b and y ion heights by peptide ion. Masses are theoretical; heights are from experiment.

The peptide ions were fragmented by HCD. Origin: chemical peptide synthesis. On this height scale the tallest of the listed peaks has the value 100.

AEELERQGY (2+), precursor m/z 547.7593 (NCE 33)
182.0812 22 y1
201.0870 100 b2
239.1026 13 y2
330.1296 30 b3
367.1612 3 y3
383.1981 3 y6^2
443.2137 3 b4
523.2623 33 y4
652.3049 56 y5
728.3574 7 b6
765.3890 56 y6
856.4159 4 b7
894.4316 78 y7
913.4374 5 b8
1023.4742 5 y8

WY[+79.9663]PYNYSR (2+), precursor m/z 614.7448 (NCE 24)
175.1190 1 y1
262.1510 1 y2
400.1903 6 y6^2
425.2143 2 y3
430.1162 51 b2
521.7051 3 y7^2
539.2573 3 y4
702.3206 4 y5
799.3734 100 y6
1042.4030 7 y7

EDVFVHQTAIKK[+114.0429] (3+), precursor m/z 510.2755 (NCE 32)
245.0768 32 b2
261.1557 38 y1
344.1452 8 b3
389.2507 42 y2
470.2722 100 y7^2
491.2137 2 b4
502.3347 19 y3
519.8063 30 y8^2
573.3719 19 y4
593.3406 60 y9^2
634.8353 3 b11^2
642.8748 26 y10^2
674.4196 40 y5
700.3882 9 y11^2
802.4781 31 y6
855.3995 2 b7
939.5370 20 y7
1038.6055 3 y8

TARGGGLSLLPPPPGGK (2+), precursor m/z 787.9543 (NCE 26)
329.1932 1 b3
358.2085 3 y4
407.2325 2 b9^2
455.2613 17 y5
463.7745 3 b10^2
512.3009 7 b11^2
552.3140 20 y6
560.8273 9 b12^2
609.3537 7 b13^2
649.3668 88 y7
700.3737 1 b8
762.4509 3 y8
813.4577 9 b9
926.5418 100 b10
1023.5945 15 b11
1120.6473 7 b12

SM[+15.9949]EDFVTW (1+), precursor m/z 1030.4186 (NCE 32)
205.0972 7 y1
235.0747 62 b2
306.1448 26 y2
364.1173 34 b3
479.1442 100 b4
626.2126 54 b5
725.2811 16 b6
826.3287 8 b7

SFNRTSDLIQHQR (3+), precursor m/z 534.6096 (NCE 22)
303.1775 25 y2
341.1932 12 y5^2
397.7352 75 y6^2
440.2365 50 y3
461.2249 25 b8^2
517.7669 12 b9^2
568.2950 100 y4
650.3256 25 b11^2
681.3791 25 y5
684.3605 12 y11^2
808.3584 50 b7
921.4424 75 b8
1034.5265 12 b9

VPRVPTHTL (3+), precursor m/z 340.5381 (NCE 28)
132.1019 4 y1
233.1496 21 y2
284.6581 1 y5^2
353.2296 10 b3
370.2085 6 y3
412.2429 3 y7^2
460.7693 100 y8^2
471.2562 1 y4
568.3090 4 y5
650.3984 3 b6
667.3774 1 y6